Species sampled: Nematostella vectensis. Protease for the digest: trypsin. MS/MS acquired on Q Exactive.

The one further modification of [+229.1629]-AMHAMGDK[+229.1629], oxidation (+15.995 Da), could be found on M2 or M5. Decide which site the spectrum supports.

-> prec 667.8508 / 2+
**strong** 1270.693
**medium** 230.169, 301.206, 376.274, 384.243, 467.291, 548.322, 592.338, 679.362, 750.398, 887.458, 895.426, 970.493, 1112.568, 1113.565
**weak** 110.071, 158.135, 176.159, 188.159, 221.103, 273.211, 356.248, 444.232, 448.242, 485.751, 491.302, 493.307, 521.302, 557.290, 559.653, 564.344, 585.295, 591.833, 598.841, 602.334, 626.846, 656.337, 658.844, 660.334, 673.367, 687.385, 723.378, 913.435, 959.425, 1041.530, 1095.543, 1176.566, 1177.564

Judged by y4 at 679.362, y5 at 750.398 and y6 at 887.458, the fit is to M2 and not to M5. Site = M2; peptide = [+229.1629]-AM[+15.9949]HAMGDK[+229.1629].

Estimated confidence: 0.99
Matched peaks: 110.071 H immonium | 230.169 intact tag | 273.211 a1 | 301.206 b1 | 376.274 y1 | 384.243 b2-CH4SO | 444.232 y6^2+ | 448.242 b2 | 491.302 y2 | 521.302 b3-CH4SO | 548.322 y3 | 585.295 b3 | 592.338 b4-CH4SO | 656.337 b4 | 658.844 parent-H2O^2+ | 679.362 y4 | 723.378 b5-CH4SO | 750.398 y5 | 887.458 y6 | 895.426 b7-CH4SO | 959.425 b7 | 970.493 y7-CH4SO